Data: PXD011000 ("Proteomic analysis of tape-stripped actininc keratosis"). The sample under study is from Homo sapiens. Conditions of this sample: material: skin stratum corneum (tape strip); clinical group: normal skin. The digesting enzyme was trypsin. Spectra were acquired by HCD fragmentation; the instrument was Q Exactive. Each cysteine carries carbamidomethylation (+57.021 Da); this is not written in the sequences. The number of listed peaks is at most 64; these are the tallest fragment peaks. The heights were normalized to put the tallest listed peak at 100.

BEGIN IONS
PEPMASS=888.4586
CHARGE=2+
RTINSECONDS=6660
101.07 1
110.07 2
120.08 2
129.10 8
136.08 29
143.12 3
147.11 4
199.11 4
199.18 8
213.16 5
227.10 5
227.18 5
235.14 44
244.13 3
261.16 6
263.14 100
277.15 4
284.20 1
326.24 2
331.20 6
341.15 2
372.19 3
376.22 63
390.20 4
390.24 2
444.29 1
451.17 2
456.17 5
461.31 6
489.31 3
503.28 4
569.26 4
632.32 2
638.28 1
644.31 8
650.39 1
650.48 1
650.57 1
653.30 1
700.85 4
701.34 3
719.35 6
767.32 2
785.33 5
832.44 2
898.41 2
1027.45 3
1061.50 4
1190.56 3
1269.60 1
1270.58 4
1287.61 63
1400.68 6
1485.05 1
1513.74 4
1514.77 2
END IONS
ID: YVLLPENDLSEIENK
Posterior probability: 0.99
Modifications: none
Matched intensity: 90%
Cleavages seen: 12 of 14
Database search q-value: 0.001
Order taken from the database: Y1-V2, N7-D8
Explained peaks: {"129.10": "y1-H2O", "136.08": "Imm-Y", "147.11": "y1", "199.11": "internal PE-CO", "199.18": "internal LL-CO", "213.16": "internal VL", "227.10": "internal PE", "227.18": "internal LL", "235.14": "a2", "244.13": "y2-NH3", "261.16": "y2", "263.14": "b2", "326.24": "internal VLL", "341.15": "internal PEN", "372.19": "y3-H2O", "376.22": "b3", "390.20": "y3", "456.17": "internal PEND", "461.31": "a4", "489.31": "b4", "503.28": "y4", "569.26": "internal PENDL", "632.32": "y5", "644.31": "y11^2+", "700.85": "y12^2+", "701.34": "y6-H2O", "719.35": "y6", "832.44": "y7", "1061.50": "y9", "1190.56": "y10", "1269.60": "y11-H2O", "1270.58": "y11-NH3", "1287.61": "y11", "1400.68": "y12"}